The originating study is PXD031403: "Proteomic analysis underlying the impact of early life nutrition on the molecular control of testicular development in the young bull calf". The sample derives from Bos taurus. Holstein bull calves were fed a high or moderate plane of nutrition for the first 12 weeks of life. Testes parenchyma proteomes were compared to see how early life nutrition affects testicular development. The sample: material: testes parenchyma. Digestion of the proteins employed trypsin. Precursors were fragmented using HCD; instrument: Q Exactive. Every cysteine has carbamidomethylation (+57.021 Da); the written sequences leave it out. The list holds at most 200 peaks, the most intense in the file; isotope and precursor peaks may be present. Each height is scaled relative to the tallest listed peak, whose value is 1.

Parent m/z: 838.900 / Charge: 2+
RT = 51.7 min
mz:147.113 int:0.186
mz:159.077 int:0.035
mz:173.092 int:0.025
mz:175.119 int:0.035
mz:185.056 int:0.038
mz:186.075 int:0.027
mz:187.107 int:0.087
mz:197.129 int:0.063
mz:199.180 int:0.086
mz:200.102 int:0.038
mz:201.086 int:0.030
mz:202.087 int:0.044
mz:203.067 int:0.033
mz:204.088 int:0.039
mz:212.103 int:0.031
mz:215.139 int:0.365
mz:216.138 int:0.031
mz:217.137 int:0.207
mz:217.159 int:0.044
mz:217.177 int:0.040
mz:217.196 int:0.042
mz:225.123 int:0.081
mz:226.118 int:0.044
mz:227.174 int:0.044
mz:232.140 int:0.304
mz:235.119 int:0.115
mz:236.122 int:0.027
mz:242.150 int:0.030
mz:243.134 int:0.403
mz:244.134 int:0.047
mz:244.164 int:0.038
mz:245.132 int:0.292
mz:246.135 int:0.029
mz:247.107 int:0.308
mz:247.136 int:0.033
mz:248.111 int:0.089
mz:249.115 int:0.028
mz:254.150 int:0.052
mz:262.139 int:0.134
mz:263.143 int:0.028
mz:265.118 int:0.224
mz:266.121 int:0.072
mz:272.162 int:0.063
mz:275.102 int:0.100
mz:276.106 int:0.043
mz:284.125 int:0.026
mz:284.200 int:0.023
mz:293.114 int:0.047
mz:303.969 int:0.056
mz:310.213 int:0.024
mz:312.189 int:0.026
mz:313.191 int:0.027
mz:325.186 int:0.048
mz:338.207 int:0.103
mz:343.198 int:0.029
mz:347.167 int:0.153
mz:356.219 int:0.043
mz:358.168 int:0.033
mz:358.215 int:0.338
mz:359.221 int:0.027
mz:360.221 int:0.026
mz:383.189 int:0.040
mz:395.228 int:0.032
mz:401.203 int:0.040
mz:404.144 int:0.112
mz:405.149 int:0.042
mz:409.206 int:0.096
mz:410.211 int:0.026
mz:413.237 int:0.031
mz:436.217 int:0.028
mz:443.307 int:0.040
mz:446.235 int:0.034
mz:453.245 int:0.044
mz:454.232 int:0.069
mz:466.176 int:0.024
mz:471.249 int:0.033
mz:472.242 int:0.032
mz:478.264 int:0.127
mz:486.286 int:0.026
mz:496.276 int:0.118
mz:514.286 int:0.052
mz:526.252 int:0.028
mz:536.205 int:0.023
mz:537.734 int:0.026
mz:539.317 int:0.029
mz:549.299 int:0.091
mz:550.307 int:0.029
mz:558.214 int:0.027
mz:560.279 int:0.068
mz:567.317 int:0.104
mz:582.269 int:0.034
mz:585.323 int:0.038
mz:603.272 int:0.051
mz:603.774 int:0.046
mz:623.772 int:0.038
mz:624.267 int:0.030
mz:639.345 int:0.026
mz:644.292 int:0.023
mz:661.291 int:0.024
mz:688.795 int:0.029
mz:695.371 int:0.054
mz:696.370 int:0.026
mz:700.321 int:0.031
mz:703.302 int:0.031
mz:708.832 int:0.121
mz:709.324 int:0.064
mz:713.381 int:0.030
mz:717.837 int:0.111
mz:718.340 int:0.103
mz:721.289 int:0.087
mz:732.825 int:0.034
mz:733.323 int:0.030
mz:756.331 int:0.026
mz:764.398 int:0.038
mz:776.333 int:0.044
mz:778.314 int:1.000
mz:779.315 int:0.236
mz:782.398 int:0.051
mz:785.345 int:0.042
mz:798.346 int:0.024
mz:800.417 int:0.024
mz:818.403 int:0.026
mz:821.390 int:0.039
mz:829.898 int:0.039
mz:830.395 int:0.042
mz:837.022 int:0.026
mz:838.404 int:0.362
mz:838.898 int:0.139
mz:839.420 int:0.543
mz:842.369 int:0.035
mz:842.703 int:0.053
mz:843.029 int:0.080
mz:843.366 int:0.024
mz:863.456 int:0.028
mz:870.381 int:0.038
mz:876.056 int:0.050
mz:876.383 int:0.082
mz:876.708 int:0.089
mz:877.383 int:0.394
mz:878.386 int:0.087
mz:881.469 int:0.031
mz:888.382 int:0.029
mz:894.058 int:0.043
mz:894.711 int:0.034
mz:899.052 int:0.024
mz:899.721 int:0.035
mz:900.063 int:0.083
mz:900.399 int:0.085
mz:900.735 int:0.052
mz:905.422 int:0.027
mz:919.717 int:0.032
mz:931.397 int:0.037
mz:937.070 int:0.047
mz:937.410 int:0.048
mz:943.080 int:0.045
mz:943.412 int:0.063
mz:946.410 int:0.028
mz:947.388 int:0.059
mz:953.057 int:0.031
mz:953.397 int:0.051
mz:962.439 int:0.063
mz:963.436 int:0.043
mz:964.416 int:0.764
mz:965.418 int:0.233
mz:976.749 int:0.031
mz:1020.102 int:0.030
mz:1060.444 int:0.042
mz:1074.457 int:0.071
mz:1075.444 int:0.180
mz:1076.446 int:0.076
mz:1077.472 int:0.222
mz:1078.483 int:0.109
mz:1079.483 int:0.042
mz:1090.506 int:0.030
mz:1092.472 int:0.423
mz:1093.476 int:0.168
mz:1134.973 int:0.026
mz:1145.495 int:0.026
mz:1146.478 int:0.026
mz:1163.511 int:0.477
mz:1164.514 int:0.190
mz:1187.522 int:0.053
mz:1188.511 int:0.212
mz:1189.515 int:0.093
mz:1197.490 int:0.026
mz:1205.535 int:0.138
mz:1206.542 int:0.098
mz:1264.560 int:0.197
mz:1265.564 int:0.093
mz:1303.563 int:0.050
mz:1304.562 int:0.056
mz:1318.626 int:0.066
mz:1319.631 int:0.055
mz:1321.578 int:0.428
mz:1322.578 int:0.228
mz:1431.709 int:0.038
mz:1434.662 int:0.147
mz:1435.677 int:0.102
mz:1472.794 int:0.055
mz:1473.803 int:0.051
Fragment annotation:
175.119,y1 +R
232.140,y2 +G
347.167,y3 +D
446.235,y4 +V
721.289,y6 +CN[Deamidated]
778.314,y7 +G
877.383,y8 +V
964.416,y9 +S
1092.472,y10 +Q
1163.511,y11 +A
1264.560,y12 +T
1321.578,y13 +G
661.291,y13^2
1434.662,y14 +L
717.837,y14^2
243.134,b2 +EI
356.219,b3 +L
413.237,b4 +G
514.286,b5 +T
585.323,b6 +A
713.381,b7 +Q
800.417,b8 +S
946.410,y9-H2O
947.388,y9-NH3
1074.457,y10-H2O
1075.444,y10-NH3
537.734,y10-H2O^2
1145.495,y11-H2O
1146.478,y11-NH3
623.772,y12-H2O^2
1303.563,y13-H2O
1304.562,y13-NH3
708.832,y14-H2O^2
709.324,y14-NH3^2
225.123,b2-H2O
338.207,b3-H2O
395.228,b4-H2O
496.276,b5-H2O
567.317,b6-H2O
695.371,b7-H2O
782.398,b8-H2O
881.469,b9-H2O
215.139,a2
829.898,precursor-H2O^2
838.898,precursor^2
159.077,int GT
173.092,int TA
187.107,int SV
199.180,int IL-CO
200.102,int AQ
227.174,int IL
254.150,int LGT-H2O
272.162,int LGT
343.198,int LGTA
244.134,b2 iso1
696.370,b7-H2O iso1
718.340,y14^2 iso1
779.315,y7 iso1
830.395,precursor-H2O^2 iso1
878.386,y8 iso1
965.418,y9 iso1
1076.446,y10-NH3 iso1
1093.476,y10 iso1
1164.514,y11 iso1
1265.564,y12 iso1
1322.578,y13 iso1
1435.677,y14 iso1
Best match: EILGTAQSVGCN[Deamidated]VDGR
Reliability: fairly confident, 90%
Competing matches: none close
Mods: deamidation on N12
Formula: C67H113N21O27S
Matched intensity: 52%
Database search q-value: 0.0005
Stretches of unproven order: E1-I2, C11-N12